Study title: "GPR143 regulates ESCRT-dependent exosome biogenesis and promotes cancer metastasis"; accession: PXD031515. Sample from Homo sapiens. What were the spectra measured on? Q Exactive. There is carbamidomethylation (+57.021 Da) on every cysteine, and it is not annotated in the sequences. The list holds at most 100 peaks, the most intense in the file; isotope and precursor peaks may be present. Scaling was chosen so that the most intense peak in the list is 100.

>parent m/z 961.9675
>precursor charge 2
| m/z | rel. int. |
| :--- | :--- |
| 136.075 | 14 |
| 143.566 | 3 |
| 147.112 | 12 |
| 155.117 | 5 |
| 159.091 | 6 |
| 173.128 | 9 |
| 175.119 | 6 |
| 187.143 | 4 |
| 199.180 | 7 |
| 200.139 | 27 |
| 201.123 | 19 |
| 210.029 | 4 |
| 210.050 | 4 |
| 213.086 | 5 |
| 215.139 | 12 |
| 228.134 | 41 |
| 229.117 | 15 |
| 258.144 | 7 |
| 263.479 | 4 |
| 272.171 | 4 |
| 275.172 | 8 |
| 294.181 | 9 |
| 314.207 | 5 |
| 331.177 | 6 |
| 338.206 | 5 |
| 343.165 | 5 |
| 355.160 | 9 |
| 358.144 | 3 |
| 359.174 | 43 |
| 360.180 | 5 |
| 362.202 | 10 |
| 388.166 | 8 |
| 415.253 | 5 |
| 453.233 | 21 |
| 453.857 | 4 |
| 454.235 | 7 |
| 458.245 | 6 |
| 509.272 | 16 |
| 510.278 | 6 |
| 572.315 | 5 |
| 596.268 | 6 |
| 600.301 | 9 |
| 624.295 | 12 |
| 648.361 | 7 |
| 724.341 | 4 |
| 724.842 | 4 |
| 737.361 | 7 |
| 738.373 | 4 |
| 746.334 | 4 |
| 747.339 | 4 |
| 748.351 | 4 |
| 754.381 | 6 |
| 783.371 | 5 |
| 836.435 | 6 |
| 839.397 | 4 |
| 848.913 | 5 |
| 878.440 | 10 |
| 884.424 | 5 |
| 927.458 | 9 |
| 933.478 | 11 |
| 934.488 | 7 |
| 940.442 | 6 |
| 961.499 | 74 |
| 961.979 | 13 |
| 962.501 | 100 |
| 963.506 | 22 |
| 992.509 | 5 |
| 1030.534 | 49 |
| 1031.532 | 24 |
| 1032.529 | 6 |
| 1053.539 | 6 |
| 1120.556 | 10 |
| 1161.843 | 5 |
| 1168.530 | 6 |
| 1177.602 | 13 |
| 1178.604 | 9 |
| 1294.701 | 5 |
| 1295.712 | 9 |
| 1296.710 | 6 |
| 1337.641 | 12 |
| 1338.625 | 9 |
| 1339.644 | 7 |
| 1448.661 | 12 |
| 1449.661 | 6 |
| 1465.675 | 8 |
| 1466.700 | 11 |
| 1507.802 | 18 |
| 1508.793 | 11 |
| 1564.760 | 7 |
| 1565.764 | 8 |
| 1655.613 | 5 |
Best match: NLMVQCFPPHYEIFK (0.99)
Modified residues: only the fixed ones
Theoretical neutral mass: 1921.9219 Da
Protein: Exocyst complex component 3 (EXOC3, O60645)
Measured neutral mass: 1921.920 Da
Peak labels: 147.112 = y1+, 294.181 = y2+, 836.435 = y6+, 933.478 = y7+, 1030.534 = y8+, 1177.602 = y9+, 1337.641 = y10+, 1465.675 = y11+, 1564.760 = y12+, 228.134 = b2+, 359.174 = b3+, 458.245 = b4+, 746.334 = b6+, 1448.661 = y11-NH3+, 724.341 = y11-H2O++, 839.397 = y13-H2O++, 200.139 = a2+, 331.177 = a3+, 961.979 = parent++, 388.166 = internal VQC, 737.361 = internal PPHYEI, 136.075 = Imm-Y, 360.180 = b3+ 13C, 724.842 = y11-H2O++ 13C, 738.373 = internal PPHYEI 13C, 934.488 = y7+ 13C, 1031.532 = y8+ 13C, 1032.529 = y8+ 13C2, 1178.604 = y9+ 13C, 1338.625 = y10+ 13C, 1339.644 = y10+ 13C2, 1449.661 = y11-NH3+ 13C, 1466.700 = y11+ 13C, 1565.764 = y12+ 13C